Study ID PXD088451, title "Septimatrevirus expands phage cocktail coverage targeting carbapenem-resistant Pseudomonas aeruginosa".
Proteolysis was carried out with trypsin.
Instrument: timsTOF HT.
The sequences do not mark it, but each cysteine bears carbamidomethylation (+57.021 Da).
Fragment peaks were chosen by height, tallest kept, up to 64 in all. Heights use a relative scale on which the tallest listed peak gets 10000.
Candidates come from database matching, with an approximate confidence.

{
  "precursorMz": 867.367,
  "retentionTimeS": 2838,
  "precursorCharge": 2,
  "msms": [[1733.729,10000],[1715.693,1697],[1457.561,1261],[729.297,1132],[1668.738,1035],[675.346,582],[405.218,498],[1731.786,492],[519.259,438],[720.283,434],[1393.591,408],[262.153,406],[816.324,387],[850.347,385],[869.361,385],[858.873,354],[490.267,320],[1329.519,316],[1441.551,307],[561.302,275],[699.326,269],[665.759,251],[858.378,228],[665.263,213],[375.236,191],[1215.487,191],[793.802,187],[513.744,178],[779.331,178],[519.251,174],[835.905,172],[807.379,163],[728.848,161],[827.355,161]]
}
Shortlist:
- LYQNM[+15.9949]DM[+15.9949]MNADISR 40%
- LYQNMDM[+15.9949]M[+15.9949]NADISR 30%
- LYQNM[+15.9949]DMM[+15.9949]NADISR 30%
From protein: Cyanophage baseplate Pam3 plug gp18 domain-containing protein (A0A6M4B9Y7)
Protein positions: 27-40
Interpreted peaks under the best match:
1733.729: prec
1457.561: y12
729.297: y12^2
675.346: y6
405.218: b3
519.259: b4
720.283: y12-H2O^2
1393.591: y12-CH4SO
262.153: y2
858.873: prec-NH3^2
490.267: y4
1329.519: y11
561.302: y5
665.759: y11^2 iso1
858.378: prec-H2O^2
665.263: y11^2
375.236: y3
1215.487: y10